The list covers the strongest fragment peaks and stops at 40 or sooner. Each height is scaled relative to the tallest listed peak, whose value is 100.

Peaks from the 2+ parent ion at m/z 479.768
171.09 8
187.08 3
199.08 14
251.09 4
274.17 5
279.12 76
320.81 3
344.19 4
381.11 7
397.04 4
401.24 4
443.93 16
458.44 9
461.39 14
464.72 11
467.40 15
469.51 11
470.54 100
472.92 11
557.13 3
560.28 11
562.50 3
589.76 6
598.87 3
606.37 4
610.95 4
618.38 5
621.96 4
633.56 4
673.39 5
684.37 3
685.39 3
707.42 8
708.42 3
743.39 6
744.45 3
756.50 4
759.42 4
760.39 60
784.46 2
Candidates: {"VVSLSEYR[Label:13C(6)]": 0.99}
Mods: a heavy SILAC label on R8
Chemical formula: C36[13C]6H69N11O14
Intensity explained: 45%
Bond coverage: 4 of 7
From protein: Nucleolar protein 56 (NOP56, O00567)
Location: 271-278
Species: Homo sapiens
Precursor neutral mass: 957.521 Da
Residues whose order the peaks leave open: S5-E6, Y7-R8
Peak identities:
470.54 → precursor-H2O++
760.39 → y6
199.08 → b2
560.28 → y4
171.09 → a2
743.39 → y6-NH3
673.39 → y5
344.19 → y2
744.45 → y6-NH3 isotope

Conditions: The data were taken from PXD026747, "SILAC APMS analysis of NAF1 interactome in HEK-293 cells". Sample from Homo sapiens. Sample conditions: strain: Flp-In T-REx 293; material: cells; time: 3 h induction. Proteins were cut into peptides with trypsin. Instrument used: LTQ Orbitrap Elite. Fragment tolerance: 0.5 m/z.